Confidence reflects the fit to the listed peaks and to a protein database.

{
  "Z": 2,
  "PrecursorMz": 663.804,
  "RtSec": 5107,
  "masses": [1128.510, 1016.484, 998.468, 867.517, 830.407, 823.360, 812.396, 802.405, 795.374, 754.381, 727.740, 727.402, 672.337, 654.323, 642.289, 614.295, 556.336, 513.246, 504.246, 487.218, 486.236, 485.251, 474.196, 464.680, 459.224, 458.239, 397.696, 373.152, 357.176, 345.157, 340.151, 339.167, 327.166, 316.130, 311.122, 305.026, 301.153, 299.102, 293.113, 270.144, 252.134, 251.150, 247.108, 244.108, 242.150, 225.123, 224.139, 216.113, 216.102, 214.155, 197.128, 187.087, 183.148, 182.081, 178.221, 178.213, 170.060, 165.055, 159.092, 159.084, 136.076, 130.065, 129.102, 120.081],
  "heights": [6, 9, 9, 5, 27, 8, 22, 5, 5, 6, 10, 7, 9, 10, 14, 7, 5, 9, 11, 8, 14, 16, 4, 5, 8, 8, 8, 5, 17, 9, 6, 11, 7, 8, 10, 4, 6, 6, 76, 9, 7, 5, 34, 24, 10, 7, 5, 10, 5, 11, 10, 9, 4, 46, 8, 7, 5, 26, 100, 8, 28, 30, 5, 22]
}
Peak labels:
ion	m/z
imm. F	120.08
imm. Y	136.08
imm. W	159.09
y_1	182.08
a_2	214.16
internal-GW-CO	216.11
b_2-H2O	224.14
b_2-NH3	225.12
b_2	242.15
internal-GW	244.11
internal-PAT-H2O	252.13
internal-PAT	270.14
y_2-H2O	293.11
y_2	311.12
internal-WE	316.13
internal-PATG	327.17
b_3-H2O	339.17
b_3-NH3	340.15
internal-TGW	345.16
b_3	357.18
internal-GWE	373.15
internal-TGWE	474.20
b_4-H2O	486.24
b_4-NH3	487.22
b_4	504.25
internal-PATGW	513.25
internal-PATGWE	642.29
b_6-H2O	654.32
b_6	672.34
a_8	802.41
b_8-H2O	812.40
y_7	823.36
b_8	830.41
b_9-H2O	998.47
b_9	1016.48
b_10-NH3	1128.51
Possible sequences:
1. QIDFPATGWEY | 0.99
Mods: none
Calculated mass: 1325.5928 Da
Explained intensity: 69%
Observed mass: 1325.593 Da
Residues whose order the peaks leave open: Q1-I2, P5-A6, T7-G8

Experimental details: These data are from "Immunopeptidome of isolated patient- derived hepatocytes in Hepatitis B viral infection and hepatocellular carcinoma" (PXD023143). Source organism: Homo sapiens. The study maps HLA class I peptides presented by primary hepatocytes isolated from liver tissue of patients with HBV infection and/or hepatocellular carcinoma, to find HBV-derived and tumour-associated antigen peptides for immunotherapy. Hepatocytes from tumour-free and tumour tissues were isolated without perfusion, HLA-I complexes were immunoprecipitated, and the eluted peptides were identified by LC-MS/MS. Experimental condition: extract: HLA-I bound peptides (immunoprecipitation). No digest: the peptides were measured without adding a protease. Recorded with HCD fragmentation (instrument: Orbitrap Fusion Lumos).